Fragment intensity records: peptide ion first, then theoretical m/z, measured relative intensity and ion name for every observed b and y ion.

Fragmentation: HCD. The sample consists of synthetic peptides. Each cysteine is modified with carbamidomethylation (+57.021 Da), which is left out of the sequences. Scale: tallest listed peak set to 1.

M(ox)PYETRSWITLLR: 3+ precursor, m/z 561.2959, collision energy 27
[175.119, 0.071] "y1", [245.095, 0.124] "b2", [251.671, 0.060] "y4++", [288.203, 0.082] "y2", [308.213, 0.037] "y5++", [397.679, 0.032] "b6++",
[401.287, 0.118] "y3", [408.159, 0.055] "b3", [441.195, 0.023] "b7++", [502.335, 0.603] "y4", [522.819, 0.033] "y8++", [534.234, 0.051] "b8++",
[537.201, 0.035] "b4", [573.343, 0.541] "y9++", [590.776, 0.034] "b9++", [615.419, 0.197] "y5", [637.864, 0.590] "y10++", [641.300, 0.016] "b10++",
[719.396, 0.957] "y11++", [767.922, 1.000] "y12++", [888.530, 0.041] "y7", [1067.462, 0.018] "b8"

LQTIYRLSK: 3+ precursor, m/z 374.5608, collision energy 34
[147.113, 0.313] "y1", [234.145, 0.147] "y2", [242.150, 0.084] "b2", [333.700, 0.098] "y5++", [343.198, 0.031] "b3", [347.229, 0.053] "y3",
[390.242, 0.124] "y6++", [440.766, 0.143] "y7++", [503.330, 0.144] "y4", [504.795, 0.020] "y8++", [666.393, 1.000] "y5", [779.477, 0.254] "y6",
[880.525, 0.076] "y7"

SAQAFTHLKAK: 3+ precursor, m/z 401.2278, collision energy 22
[147.113, 0.027] "y1", [159.076, 0.416] "b2", [218.150, 0.036] "y2", [287.135, 0.046] "b3", [298.698, 0.025] "y5++", [346.245, 0.026] "y3",
[349.221, 0.070] "y6++", [358.172, 0.024] "b4", [422.756, 0.127] "y7++", [458.274, 0.646] "y8++", [522.303, 1.000] "y9++", [528.285, 0.004] "b10++",
[557.822, 0.220] "y10++", [596.388, 0.033] "y5", [697.436, 0.040] "y6", [844.504, 0.051] "y7", [915.541, 0.024] "y8"

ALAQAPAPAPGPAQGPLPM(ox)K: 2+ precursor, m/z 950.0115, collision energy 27
[147.113, 0.017] "y1", [185.128, 0.062] "b2", [256.166, 0.104] "b3", [384.224, 0.182] "b4", [391.201, 0.179] "y3", [455.261, 0.422] "b5",
[552.314, 0.055] "b6", [554.795, 0.120] "y11++", [601.338, 0.020] "y5", [623.351, 0.174] "b7", [638.840, 0.273] "y13++", [658.359, 0.071] "y6",
[674.358, 0.049] "y14++", [720.404, 0.021] "b8", [722.884, 0.697] "y15++", [758.403, 0.293] "y16++", [786.418, 0.027] "y7", [791.441, 0.153] "b9",
[822.432, 0.037] "y17++", [857.951, 0.049] "y18++", [945.515, 0.021] "b11", [954.508, 0.033] "y9", [1108.582, 0.523] "y11", [1113.605, 0.013] "b13",
[1179.619, 0.031] "y12", [1241.664, 0.020] "b14", [1276.672, 0.602] "y13", [1298.685, 0.019] "b15", [1347.709, 0.076] "y14", [1444.762, 1.000] "y15",
[1508.822, 0.049] "b17", [1515.799, 0.093] "y16"

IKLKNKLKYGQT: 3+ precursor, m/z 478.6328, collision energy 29
[120.066, 1.000] "y1", [242.186, 0.649] "b2", [248.124, 0.042] "y2", [299.208, 0.031] "b5++", [305.146, 0.015] "y3", [355.198, 0.007] "y6++",
[355.270, 0.088] "b3", [363.255, 0.169] "b6++", [419.245, 0.033] "y7++", [419.797, 0.157] "b7++", [468.209, 0.037] "y4", [476.267, 0.066] "y8++",
[483.365, 0.032] "b4", [483.845, 0.054] "b8++", [540.314, 0.123] "y9++", [565.376, 0.031] "b9++", [593.887, 0.079] "b10++", [596.304, 0.115] "y5",
[596.856, 0.783] "y10++", [657.916, 0.409] "b11++", [660.904, 0.585] "y11++", [709.388, 0.104] "y6", [725.503, 0.054] "b6", [837.483, 0.029] "y7",
[838.587, 0.010] "b7", [951.526, 0.055] "y8", [966.682, 0.004] "b8"

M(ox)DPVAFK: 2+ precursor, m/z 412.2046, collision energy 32
[147.113, 0.643] "y1", [263.070, 0.379] "b2", [281.173, 0.487] "y5++", [294.181, 0.577] "y2", [360.122, 0.046] "b3", [365.218, 0.779] "y3",
[459.191, 0.042] "b4", [464.287, 0.373] "y4", [530.228, 0.040] "b5", [561.340, 1.000] "y5", [676.366, 0.106] "y6"

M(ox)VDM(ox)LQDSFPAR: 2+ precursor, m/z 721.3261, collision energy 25
[175.119, 0.105] "y1", [246.156, 0.061] "y2", [247.111, 0.331] "b2", [343.209, 1.000] "y3", [362.138, 0.203] "b3", [467.243, 0.009] "y8++",
[490.277, 0.228] "y4", [509.173, 0.220] "b4", [540.761, 0.024] "y9++", [577.309, 0.322] "y5", [598.274, 0.074] "y10++", [622.258, 0.164] "b5",
[647.808, 0.022] "y11++", [692.336, 0.500] "y6", [750.316, 0.120] "b6", [820.395, 0.563] "y7", [865.343, 0.088] "b7", [933.479, 0.281] "y8",
[952.375, 0.057] "b8", [1080.514, 0.173] "y9", [1099.443, 0.124] "b9", [1195.541, 0.596] "y10", [1267.533, 0.025] "b11", [1294.610, 0.038] "y11"

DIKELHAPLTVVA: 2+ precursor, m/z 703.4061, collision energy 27
[189.123, 0.367] "y2", [229.118, 0.105] "b2", [288.192, 0.036] "y3", [357.213, 0.010] "b3", [368.703, 0.007] "b6++", [389.239, 0.022] "y4",
[404.222, 0.043] "b7++", [452.748, 0.024] "b8++", [509.290, 0.163] "b9++", [559.814, 0.660] "b10++", [589.351, 0.028] "y11++", [599.376, 0.125] "y6",
[609.348, 1.000] "b11++", [645.893, 0.030] "y12++", [658.882, 0.446] "b12++", [670.413, 0.041] "y7", [736.399, 0.144] "b6", [807.436, 0.313] "b7",
[904.489, 0.013] "b8", [920.556, 0.011] "y9", [1017.573, 0.100] "b9", [1049.599, 0.027] "y10", [1118.620, 0.131] "b10", [1177.694, 0.019] "y11",
[1217.689, 0.245] "b11"